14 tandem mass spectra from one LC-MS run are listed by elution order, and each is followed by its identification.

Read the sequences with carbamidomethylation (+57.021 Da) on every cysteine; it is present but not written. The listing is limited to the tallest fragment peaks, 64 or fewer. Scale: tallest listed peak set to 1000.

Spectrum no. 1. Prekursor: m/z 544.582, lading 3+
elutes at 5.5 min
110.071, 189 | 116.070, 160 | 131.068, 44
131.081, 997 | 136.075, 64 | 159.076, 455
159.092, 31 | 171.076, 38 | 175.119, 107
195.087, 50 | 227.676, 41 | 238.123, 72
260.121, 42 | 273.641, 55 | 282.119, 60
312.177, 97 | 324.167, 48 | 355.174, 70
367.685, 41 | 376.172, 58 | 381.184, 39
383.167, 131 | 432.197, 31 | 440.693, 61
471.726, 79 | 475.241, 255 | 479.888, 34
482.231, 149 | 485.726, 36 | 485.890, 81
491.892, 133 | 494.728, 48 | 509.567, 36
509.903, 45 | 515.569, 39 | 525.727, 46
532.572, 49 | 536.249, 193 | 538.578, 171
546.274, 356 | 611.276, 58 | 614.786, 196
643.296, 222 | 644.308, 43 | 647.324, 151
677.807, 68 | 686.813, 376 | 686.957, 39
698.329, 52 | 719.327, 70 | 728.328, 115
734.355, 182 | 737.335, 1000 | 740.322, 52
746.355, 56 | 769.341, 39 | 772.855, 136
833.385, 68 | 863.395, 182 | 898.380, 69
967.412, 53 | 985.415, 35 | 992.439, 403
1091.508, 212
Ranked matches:
1) SATSGHVEESTAYHR: secure, 99%
Mods: none | Chemical formula: C67H102N22O26 | Theoretical neutral mass: 1630.7336 Da | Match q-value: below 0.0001 | Protein: Mucin-12 (MUC12, Q9UKN1) | Position in protein: 492-506 | Taxon: Homo sapiens | Precursor neutral mass: 1630.724 Da
Interpreted peaks:
110.071	immonium H
131.081	a2
136.075	immonium Y
159.076	b2
175.119	y1
195.087	int GH
238.123	y3^2
260.121	b3
273.641	y4^2
282.119	int SGH
312.177	y2
324.167	y5^2
367.685	y6^2
376.172	b8-18^2
381.184	int SGHV
383.167	int TSGH
432.197	y7^2
440.693	b9-18^2
475.241	y3
491.892	y13^3
515.569	y14^3
538.578	p-18^3
546.274	y4
614.786	y10^2
643.296	y11^2
647.324	y5
677.807	y12-18^2
686.813	y12^2
728.328	y13-18^2
734.355	y6
737.335	y13^2
769.341	b8
772.855	y14^2
863.395	y7
898.380	b9
967.412	b10-18
985.415	b10
992.439	y8
1091.508	y9

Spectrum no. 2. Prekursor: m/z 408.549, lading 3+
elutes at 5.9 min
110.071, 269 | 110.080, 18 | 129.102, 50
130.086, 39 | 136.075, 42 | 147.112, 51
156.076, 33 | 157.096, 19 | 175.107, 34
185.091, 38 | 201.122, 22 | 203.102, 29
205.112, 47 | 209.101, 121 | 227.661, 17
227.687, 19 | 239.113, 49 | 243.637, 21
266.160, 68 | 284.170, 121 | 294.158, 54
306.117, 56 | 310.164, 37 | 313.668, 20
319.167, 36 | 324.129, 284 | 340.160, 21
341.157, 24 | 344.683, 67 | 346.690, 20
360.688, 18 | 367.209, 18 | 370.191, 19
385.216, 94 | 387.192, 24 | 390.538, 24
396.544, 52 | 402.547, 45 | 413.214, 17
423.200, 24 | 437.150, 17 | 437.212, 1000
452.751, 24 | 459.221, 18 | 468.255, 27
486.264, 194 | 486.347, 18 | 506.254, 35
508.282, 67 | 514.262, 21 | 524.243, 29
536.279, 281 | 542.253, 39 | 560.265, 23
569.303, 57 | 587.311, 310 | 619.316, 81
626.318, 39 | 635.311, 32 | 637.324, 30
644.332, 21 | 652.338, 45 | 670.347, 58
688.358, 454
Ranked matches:
1) HADIVTTTTHK: secure, 99%
Mods: none | Chemical formula: C52H86N16O18 | Theoretical neutral mass: 1222.6306 Da | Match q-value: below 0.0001 | Protein: Serine hydroxymethyltransferase, mitochondrial (SHMT2, P34897) | Position in protein: 270-280 | Taxon: Homo sapiens | Precursor neutral mass: 1222.625 Da
Interpreted peaks:
110.071	immonium H
129.102	y1-18
130.086	y1-17
147.112	y1
175.107	int TT-28
185.091	int TT-18
201.122	int VT
203.102	int TT
209.101	b2
239.113	int TH
243.637	y4^2
266.160	y2-18
284.170	y2
294.158	y5^2
306.117	b3-18
310.164	b6-18^2
319.167	b6^2
324.129	b3
340.160	int TTH
344.683	y6^2
360.688	b7-18^2
367.209	y3-18
385.216	y3
402.547	p-18^3
437.212	b4
468.255	y4-18
486.264	y4
508.282	a5
536.279	b5
569.303	y5-18
587.311	y5
619.316	b6-18
637.324	b6
670.347	y6-18
688.358	y6

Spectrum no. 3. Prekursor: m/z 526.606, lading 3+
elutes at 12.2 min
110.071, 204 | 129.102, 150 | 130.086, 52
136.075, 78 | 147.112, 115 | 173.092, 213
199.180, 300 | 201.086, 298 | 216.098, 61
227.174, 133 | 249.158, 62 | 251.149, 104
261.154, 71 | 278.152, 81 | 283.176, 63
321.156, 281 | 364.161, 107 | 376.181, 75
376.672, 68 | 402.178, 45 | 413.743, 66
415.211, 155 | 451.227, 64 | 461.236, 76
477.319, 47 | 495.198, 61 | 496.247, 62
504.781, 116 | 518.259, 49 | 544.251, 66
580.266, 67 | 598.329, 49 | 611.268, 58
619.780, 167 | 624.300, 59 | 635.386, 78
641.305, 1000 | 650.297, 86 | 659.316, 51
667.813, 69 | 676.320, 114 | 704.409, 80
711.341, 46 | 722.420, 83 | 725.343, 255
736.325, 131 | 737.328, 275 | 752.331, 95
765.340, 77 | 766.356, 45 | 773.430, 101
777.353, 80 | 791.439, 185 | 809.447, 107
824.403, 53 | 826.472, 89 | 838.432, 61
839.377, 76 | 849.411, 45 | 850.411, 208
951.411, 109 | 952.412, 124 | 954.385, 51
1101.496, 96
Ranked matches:
1) LILHGTSSQPEHMK: secure, 99%
Mods: none | Chemical formula: C68H112N20O21S | Theoretical neutral mass: 1576.8032 Da | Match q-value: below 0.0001 | Protein: Neuroendocrine convertase 1 (PCSK1, P29120) | Position in protein: 589-602 | Taxon: Homo sapiens | Precursor neutral mass: 1576.796 Da
Interpreted peaks:
110.071	immonium H
129.102	y1-18
130.086	y1-17
147.112	y1
199.180	a2
227.174	b2
251.149	int LH
278.152	y2
321.156	y5^2
364.161	int PEH
376.181	y6-18^2
376.672	y6-17^2
415.211	y3
477.319	b4
495.198	int PEHM
544.251	y4
611.268	y11-17^2
619.780	y11^2
635.386	b6
641.305	y5
667.813	y12-17^2
676.320	y12^2
704.409	b7-18
722.420	b7
752.331	y6-17
791.439	b8-18
809.447	b8
839.377	y7-17
1101.496	y10
Probably co-isolated: GGTLTQYEGK [z=2] - b3 216.098, y5 624.300, y6 725.343, y7 838.432

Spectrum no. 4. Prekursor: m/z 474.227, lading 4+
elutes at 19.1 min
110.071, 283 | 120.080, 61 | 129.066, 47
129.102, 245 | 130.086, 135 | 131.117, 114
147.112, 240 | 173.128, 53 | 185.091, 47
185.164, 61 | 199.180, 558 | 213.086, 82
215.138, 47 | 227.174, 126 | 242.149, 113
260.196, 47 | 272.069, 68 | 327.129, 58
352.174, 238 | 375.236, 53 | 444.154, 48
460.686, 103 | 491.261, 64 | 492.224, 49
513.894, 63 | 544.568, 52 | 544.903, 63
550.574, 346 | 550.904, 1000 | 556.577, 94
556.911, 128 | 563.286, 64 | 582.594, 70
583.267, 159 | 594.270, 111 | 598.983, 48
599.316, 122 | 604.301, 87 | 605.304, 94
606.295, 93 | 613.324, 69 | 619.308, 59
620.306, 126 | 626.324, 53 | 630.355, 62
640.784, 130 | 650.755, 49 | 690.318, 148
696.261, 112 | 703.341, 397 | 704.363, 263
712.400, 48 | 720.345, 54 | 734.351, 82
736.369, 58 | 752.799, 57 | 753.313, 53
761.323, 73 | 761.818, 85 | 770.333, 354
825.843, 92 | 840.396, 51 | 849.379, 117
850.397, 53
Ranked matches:
1) LLQCVDHSTHPDCALK: secure, 99%
Mods: only the fixed ones | Chemical formula: C79H128N24O26S2 | Theoretical neutral mass: 1892.8873 Da | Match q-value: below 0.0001 | Protein: ADP-ribosyl cyclase/cyclic ADP-ribose hydrolase 2 (BST1, Q10588) | Position in protein: 268-283 | Taxon: Homo sapiens | Precursor neutral mass: 1892.879 Da
Interpreted peaks:
110.071	immonium H
129.102	y1-18
130.086	y1-17
147.112	y1
185.091	int PD-28
199.180	a2
213.086	int PD
227.174	b2
242.149	int LQ
260.196	y2
352.174	y6^2
444.154	int PDCA
491.261	y4
513.894	y13^3
556.577	y14^3
556.911	y14^3 13C
583.267	y10^2
594.270	y15^3
640.784	y11^2
690.318	y12^2
703.341	y6
761.323	y13-18^2
761.818	y13-17^2
770.333	y13^2
825.843	y14-17^2
840.396	y7

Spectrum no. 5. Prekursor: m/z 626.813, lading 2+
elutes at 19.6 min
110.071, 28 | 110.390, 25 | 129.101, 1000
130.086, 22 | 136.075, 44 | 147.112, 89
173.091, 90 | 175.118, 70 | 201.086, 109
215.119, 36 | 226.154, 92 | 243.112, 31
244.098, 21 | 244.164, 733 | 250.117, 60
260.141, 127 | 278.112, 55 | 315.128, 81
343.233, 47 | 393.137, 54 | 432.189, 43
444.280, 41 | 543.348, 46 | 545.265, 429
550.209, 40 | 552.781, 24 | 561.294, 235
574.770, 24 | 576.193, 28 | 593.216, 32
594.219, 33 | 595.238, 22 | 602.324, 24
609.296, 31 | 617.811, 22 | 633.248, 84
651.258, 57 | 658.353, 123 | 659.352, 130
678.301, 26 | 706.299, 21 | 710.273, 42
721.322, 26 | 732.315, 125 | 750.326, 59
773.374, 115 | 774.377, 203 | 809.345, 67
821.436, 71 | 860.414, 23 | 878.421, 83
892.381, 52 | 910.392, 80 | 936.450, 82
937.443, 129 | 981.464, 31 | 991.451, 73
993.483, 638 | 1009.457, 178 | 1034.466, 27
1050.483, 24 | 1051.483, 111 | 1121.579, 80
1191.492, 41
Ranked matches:
1) MKGDYDVTVPK: secure, 99%
Mods: none | Chemical formula: C55H89N13O18S | Theoretical neutral mass: 1251.6169 Da | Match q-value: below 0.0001 | Protein: Neuroblast differentiation-associated protein AHNAK (AHNAK, Q09666) | Position in protein: 1465-1475 | Taxon: Homo sapiens | Precursor neutral mass: 1251.611 Da
Interpreted peaks:
129.101	y1-18
130.086	y1-17
136.075	immonium Y
147.112	y1
226.154	y2-18
243.112	b2-17
244.164	y2
260.141	b2
343.233	y3
432.189	b4
444.280	y4
543.348	y5
552.781	y10-17^2
561.294	y10^2
617.811	p-18^2
710.273	b6
809.345	b7
821.436	y7
892.381	b8-18
910.392	b8
981.464	a9
991.451	b9-18
993.483	y9
1009.457	b9
1121.579	y10
Probably co-isolated: AENYDIPSADR [z=2] - y1 175.118, b2 201.086, b3 315.128, y5 545.265, b5 593.216, y6 658.353, b6 706.299, y7 773.374, y9 1050.483

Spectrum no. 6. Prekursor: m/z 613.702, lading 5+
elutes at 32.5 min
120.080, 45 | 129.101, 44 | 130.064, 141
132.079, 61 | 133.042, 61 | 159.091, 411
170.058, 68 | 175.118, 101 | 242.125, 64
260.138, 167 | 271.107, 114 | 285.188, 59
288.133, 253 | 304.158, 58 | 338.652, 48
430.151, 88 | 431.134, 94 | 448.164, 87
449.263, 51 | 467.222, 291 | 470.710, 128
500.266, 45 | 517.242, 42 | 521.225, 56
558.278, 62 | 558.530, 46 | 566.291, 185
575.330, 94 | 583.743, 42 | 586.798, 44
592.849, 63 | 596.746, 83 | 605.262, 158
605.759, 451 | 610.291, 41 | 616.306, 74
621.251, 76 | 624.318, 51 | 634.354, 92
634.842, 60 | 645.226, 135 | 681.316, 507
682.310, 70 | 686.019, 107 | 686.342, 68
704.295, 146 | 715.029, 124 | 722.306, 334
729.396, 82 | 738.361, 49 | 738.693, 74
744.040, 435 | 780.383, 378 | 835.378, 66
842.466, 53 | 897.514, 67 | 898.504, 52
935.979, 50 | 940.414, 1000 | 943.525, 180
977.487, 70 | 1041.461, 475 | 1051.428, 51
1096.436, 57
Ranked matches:
1) RYEDGTISSNATHVEHPLCPPKPGFVR: probable, 90%
Mods: only the fixed ones | Chemical formula: C134H206N40O41S | Theoretical neutral mass: 3063.4985 Da | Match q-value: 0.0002 | Protein: StAR-related lipid transfer protein 5 (STARD5, Q9NSY2) | Position in protein: 124-150 | Taxon: Homo sapiens | Precursor neutral mass: 3063.474 Da
Interpreted peaks:
120.080	immonium F
133.042	immonium C(cam)
175.118	y1
449.263	y8^2
575.330	y5
610.291	p-17^5
621.251	b5
624.318	y16^3
634.354	y11^2
686.019	y18^3
704.295	b6-18
715.029	y19^3
722.306	b6
744.040	y20^3
835.378	b7
897.514	y8
935.979	y16^2
Probably co-isolated: WTCVDVYER [z=2] - b2 288.133, y2 304.158, b3 448.164, y3 467.222, y4 566.291, y5 681.316, y6 780.383, y7 940.414, y8 1041.461

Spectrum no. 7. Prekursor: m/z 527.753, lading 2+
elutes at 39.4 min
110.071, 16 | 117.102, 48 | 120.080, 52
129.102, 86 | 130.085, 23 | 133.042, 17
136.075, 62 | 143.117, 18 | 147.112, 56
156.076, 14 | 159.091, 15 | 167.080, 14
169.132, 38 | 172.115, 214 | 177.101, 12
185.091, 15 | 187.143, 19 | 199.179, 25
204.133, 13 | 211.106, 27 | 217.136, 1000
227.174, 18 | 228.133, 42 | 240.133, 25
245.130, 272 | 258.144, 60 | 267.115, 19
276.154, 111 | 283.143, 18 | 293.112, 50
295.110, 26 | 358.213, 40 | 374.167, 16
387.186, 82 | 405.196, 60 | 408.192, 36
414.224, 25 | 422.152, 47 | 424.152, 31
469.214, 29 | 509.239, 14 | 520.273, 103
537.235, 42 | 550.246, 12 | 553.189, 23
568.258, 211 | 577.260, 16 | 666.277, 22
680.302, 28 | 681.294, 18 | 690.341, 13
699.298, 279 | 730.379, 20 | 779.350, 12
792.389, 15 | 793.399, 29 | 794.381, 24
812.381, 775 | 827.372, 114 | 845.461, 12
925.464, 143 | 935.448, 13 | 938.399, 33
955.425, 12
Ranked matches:
1) VQFCPFEK: probable, 90%
Mods: only the fixed ones | Chemical formula: C49H71N11O13S | Theoretical neutral mass: 1053.4954 Da | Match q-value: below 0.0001 | Protein: Large ribosomal subunit protein mL53 (MRPL53, Q96EL3) | Position in protein: 18-25 | Taxon: Homo sapiens | Precursor neutral mass: 1053.491 Da
Interpreted peaks:
120.080	immonium F
129.102	y1-18
130.085	y1-17
133.042	immonium C(cam)
147.112	y1
211.106	b2-17
228.133	b2
258.144	y2-18
276.154	y2
469.214	y7-18^2
520.273	y4
680.302	y5
779.350	b6
827.372	y6
938.399	y7-17
955.425	y7

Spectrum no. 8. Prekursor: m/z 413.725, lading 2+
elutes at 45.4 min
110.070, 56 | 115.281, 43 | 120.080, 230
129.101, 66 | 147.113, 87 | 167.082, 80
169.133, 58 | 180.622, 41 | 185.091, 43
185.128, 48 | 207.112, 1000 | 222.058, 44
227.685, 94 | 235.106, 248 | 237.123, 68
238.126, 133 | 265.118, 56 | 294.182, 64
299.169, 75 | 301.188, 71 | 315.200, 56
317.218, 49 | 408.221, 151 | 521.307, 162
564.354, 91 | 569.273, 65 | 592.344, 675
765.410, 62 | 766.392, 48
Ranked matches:
1) SFAINFK: secure, 99%
Mods: none | Chemical formula: C40H59N9O10 | Theoretical neutral mass: 825.4385 Da | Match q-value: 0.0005 | Protein: Galectin-4 (LGALS4, P56470) | Position in protein: 220-226 | Taxon: Homo sapiens | Precursor neutral mass: 825.435 Da
Interpreted peaks:
120.080	immonium F
129.101	y1-18
147.113	y1
185.128	int AI
207.112	a2
235.106	b2
294.182	y2
299.169	int AIN
408.221	y3
521.307	y4
592.344	y5

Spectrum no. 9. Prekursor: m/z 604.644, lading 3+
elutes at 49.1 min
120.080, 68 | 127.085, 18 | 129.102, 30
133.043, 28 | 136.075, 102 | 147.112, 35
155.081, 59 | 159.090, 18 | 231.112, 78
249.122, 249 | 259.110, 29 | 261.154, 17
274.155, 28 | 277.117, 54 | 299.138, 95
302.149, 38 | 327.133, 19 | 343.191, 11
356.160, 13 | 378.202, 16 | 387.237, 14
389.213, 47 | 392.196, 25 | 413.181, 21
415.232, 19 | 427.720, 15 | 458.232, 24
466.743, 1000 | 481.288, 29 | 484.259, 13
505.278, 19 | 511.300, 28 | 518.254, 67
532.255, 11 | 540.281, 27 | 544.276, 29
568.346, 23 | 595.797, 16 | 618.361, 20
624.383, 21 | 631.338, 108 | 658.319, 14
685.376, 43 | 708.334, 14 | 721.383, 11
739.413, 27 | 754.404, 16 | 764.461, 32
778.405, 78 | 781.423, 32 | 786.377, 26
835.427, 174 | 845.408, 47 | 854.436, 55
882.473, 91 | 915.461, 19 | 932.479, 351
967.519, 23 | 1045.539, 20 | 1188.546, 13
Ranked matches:
1) RPLNFGCLDDIGHGIK: probable, 90%
Mods: only the fixed ones | Chemical formula: C79H126N24O23S | Theoretical neutral mass: 1810.9148 Da | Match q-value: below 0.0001 | Protein: ABI gene family member 3 (ABI3, Q9P2A4) | Position in protein: 139-154 | Taxon: Homo sapiens | Precursor neutral mass: 1810.910 Da
Interpreted peaks:
120.080	immonium F
129.102	y1-18
133.043	immonium C(cam)
147.112	y1
343.191	b6^2
427.720	y8^2
481.288	b4
484.259	y9^2
511.300	y5
624.383	y6
685.376	b6
739.413	y7
845.408	b7
854.436	y8
967.519	y9
1188.546	b10
Probably co-isolated: EFPGFLENQK [z=2] - b2 277.117, y3 389.213, y4 518.254, y5 631.338, y6 778.405, y7 835.427, y8 932.479

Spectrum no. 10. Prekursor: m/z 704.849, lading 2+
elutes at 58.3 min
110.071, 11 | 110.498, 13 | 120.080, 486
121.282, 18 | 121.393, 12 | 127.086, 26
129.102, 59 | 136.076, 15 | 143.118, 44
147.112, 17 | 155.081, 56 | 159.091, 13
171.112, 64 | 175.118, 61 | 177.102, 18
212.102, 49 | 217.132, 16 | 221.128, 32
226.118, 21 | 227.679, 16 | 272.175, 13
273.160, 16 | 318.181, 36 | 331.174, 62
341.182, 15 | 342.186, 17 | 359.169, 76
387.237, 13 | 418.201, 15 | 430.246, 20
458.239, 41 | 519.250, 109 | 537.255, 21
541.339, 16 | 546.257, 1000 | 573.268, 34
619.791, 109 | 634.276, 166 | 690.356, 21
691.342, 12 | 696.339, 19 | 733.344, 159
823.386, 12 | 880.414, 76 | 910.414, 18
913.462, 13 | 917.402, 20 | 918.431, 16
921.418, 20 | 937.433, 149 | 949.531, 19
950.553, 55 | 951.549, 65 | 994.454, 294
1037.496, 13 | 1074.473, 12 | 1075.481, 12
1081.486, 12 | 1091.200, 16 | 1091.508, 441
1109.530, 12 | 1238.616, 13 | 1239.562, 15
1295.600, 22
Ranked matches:
1) LGFPGGFVDTQDR: probable, 90%
Mods: none | Chemical formula: C63H93N17O20 | Theoretical neutral mass: 1407.6783 Da | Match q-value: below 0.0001 | Protein: U8 snoRNA-decapping enzyme (NUDT16, Q96DE0) | Position in protein: 55-67 | Taxon: Homo sapiens | Precursor neutral mass: 1407.683 Da
Interpreted peaks:
120.080	immonium F
127.086	int PG-28
143.118	a2
155.081	int PG
171.112	b2
175.118	y1
212.102	int PGG
318.181	b3
359.169	int GFPG
418.201	y3
458.239	int PGGFV
519.250	y4
537.255	y10-18^2
546.257	y10^2
573.268	int PGGFVD
619.791	y11^2
634.276	y5
733.344	y6
880.414	y7
937.433	y8
994.454	y9
1074.473	y10-17
1075.481	y10-17 13C
1091.508	y10
1295.600	y12

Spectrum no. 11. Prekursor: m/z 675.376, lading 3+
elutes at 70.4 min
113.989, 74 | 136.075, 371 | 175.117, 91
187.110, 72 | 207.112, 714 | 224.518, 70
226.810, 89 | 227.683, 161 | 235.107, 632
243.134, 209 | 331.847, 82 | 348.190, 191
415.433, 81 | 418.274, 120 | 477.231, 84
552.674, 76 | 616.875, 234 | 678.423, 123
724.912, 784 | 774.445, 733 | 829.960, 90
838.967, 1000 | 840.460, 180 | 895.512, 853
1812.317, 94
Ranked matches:
1) AYLEVTDVIADRPPPVIR: probable, 90%
Mods: none | Chemical formula: C92H150N24O27 | Theoretical neutral mass: 2023.1102 Da | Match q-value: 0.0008 | Protein: Roundabout homolog 1 (ROBO1, Q9Y6N7) | Position in protein: 441-458 | Taxon: Homo sapiens | Precursor neutral mass: 2023.106 Da
Interpreted peaks:
136.075	immonium Y
175.117	y1
207.112	a2
235.107	b2
243.134	int LE
348.190	b3
477.231	b4
616.875	y11^2
678.423	y6
724.912	y13^2
774.445	y14^2
829.960	y15-18^2
838.967	y15^2
895.512	y16^2

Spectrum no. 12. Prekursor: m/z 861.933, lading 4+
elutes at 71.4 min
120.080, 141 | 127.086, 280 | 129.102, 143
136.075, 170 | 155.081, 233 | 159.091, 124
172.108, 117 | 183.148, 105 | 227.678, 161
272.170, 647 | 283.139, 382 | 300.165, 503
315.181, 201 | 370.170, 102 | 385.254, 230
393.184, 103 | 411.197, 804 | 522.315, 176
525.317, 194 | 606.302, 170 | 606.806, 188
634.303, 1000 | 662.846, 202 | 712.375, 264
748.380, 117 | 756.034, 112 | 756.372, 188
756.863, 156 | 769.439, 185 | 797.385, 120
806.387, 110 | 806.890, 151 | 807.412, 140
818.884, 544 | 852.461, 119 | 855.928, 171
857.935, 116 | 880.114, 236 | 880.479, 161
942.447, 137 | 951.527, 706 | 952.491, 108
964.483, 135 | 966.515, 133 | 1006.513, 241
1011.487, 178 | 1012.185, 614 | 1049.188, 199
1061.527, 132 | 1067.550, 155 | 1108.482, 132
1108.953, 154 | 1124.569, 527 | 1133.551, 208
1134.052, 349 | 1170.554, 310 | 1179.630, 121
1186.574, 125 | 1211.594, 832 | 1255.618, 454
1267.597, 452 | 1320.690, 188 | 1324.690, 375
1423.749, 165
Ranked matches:
1) GPQQPIWKPFPNQDSDSVVLSGTDSELHIPR: secure, 99%
Mods: none | Chemical formula: C153H234N42O49 | Theoretical neutral mass: 3443.7110 Da | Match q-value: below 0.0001 | Protein: TRAF family member-associated NF-kappa-B activator (TANK, Q92844) | Position in protein: 364-394 | Taxon: Homo sapiens | Precursor neutral mass: 3443.703 Da
Interpreted peaks:
120.080	immonium F
127.086	a2
155.081	b2
159.091	immonium W
272.170	y2
283.139	b3
315.181	int WK
385.254	y3
393.184	b4-18
411.197	b4
522.315	y4
525.317	int PIWK
606.302	y11^2
606.806	y11^2 13C
662.846	y12^2
712.375	y13^2
756.034	y21^3
756.372	y21^3 13C
769.439	int PIWKPF
807.412	b7
880.114	y24^3
966.515	y8
1011.487	b18^2
1012.185	y27^3
1067.550	y9
1124.569	y10
1133.551	y21^2
1134.052	y21^2 13C
1179.630	b10
1211.594	y11
1255.618	y23^2
1324.690	y12
1423.749	y13

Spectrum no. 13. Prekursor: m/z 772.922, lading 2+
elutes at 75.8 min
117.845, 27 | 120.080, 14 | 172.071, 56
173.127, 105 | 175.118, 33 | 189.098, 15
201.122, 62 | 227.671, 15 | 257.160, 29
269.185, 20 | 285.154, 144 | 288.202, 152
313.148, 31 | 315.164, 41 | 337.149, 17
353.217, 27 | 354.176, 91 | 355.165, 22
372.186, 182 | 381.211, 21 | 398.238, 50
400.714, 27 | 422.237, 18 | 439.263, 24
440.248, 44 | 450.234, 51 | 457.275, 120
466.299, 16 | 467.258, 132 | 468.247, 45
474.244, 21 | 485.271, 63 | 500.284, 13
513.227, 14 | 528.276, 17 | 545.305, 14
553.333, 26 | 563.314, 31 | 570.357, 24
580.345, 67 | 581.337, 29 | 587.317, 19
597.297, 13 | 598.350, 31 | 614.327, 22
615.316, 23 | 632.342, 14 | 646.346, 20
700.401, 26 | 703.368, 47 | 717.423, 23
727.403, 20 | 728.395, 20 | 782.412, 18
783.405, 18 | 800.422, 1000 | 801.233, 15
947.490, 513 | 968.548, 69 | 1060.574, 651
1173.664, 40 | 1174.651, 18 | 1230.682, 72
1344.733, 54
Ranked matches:
1) SINGILFPGGSVDLR: secure, 99%
Mods: none | Chemical formula: C69H113N19O21 | Theoretical neutral mass: 1543.8358 Da | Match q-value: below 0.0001 | Protein: Gamma-glutamyl hydrolase (GGH, Q92820) | Position in protein: 89-103 | Taxon: Homo sapiens | Precursor neutral mass: 1543.829 Da
Interpreted peaks:
120.080	immonium F
172.071	int NG
173.127	a2
175.118	y1
201.122	b2
285.154	int ING
288.202	y2
315.164	b3
354.176	b4-18
372.186	b4
398.238	int INGI
400.714	y8^2
457.275	a5
467.258	b5-18
468.247	b5-17
474.244	y9^2
485.271	b5
513.227	int PGGSVD
570.357	a6
580.345	b6-18
598.350	b6
646.346	y6
703.368	y7
727.403	b7-18
728.395	b7-17
782.412	y8-18
800.422	y8
947.490	y9
1060.574	y10
1173.664	y11
1230.682	y12
1344.733	y13

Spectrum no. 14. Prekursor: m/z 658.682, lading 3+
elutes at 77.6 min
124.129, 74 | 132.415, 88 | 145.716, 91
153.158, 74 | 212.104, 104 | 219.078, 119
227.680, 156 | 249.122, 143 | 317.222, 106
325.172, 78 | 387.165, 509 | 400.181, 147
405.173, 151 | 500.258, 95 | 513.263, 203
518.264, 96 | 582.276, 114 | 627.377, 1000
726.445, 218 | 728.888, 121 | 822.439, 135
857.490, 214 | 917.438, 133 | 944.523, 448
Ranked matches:
1) EFQLPSSQISMVPNVGLK: probable, 90%
Mods: none | Chemical formula: C88H144N22O27S | Theoretical neutral mass: 1973.0292 Da | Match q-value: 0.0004 | Protein: Bactericidal permeability-increasing protein (BPI, P17213) | Position in protein: 91-108 | Taxon: Homo sapiens | Precursor neutral mass: 1973.024 Da
Interpreted peaks:
212.104	int PN
219.078	int SM
249.122	a2
317.222	y3
387.165	b3-18
400.181	int PSSQ
405.173	b3
500.258	b4-18
513.263	int PSSQI
518.264	b4
627.377	y6
726.445	y7
728.888	y14^2
857.490	y8
917.438	b8
944.523	y9

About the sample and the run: Material from Homo sapiens was analysed. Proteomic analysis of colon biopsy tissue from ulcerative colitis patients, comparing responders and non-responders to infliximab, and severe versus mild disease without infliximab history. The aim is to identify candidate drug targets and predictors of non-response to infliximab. Peptides were produced with trypsin as the protease. Instrument and fragmentation method: Orbitrap Exploris 480, HCD.